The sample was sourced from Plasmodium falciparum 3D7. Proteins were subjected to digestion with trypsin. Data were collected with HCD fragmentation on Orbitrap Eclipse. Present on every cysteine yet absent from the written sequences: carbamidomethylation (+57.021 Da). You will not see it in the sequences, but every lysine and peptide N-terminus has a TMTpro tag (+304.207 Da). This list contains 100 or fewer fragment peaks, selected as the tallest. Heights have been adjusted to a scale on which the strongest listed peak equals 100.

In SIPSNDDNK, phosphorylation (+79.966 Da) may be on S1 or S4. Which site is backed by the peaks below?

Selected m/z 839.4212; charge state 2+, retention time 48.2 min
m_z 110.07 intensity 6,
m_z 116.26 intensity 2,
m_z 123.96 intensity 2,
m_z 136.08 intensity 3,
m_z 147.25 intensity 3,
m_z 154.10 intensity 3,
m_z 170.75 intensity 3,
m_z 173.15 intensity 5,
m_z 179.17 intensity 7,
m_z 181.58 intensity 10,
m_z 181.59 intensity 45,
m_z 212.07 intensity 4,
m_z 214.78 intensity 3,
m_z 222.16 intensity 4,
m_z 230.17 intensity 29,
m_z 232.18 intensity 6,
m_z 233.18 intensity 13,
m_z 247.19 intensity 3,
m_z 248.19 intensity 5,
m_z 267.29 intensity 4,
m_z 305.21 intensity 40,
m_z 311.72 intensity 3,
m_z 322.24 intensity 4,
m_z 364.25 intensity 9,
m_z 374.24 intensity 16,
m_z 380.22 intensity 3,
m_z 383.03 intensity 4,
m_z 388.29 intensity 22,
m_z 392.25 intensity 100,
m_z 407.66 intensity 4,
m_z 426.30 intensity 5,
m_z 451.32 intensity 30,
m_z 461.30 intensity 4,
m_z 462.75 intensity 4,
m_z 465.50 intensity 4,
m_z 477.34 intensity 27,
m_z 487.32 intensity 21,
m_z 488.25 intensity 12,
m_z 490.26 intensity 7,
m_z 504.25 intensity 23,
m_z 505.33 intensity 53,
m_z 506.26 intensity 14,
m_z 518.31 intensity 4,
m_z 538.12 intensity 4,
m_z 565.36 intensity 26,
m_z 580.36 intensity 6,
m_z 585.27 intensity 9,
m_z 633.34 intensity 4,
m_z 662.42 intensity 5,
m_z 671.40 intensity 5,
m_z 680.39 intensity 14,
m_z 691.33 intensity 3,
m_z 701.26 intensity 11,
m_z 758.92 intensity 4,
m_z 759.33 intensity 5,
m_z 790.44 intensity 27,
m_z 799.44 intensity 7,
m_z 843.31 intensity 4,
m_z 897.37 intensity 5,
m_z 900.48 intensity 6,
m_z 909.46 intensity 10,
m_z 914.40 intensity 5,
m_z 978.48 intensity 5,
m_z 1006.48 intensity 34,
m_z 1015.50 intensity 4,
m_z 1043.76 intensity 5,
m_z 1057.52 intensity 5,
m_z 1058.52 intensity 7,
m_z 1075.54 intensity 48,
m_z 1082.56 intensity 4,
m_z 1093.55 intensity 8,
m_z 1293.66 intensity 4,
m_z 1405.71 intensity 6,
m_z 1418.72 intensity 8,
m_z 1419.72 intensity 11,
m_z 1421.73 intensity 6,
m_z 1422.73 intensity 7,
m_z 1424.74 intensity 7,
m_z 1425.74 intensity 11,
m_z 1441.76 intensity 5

S4 is the modified position, so the peptide reads SIPS(ph)NDDNK. Agreement with b1 at 392.25 and b2 at 505.33 is found for S4 but not for S1.

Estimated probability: 0.99
Marked peaks: b1 (392.25); b2 (505.33); y7-H3PO4 (1075.54); cleaved tag (305.21); y1 (451.32); precursor-H3PO4(2+) (790.44); a2 (477.34); y2 (565.36); b2-H2O (487.32); y3 (680.39); y5 (909.46); a1 (364.25); b6-H3PO4 (900.48); y6-H3PO4 (978.48); b4-H3PO4 (671.40); b7-H3PO4 (1015.50)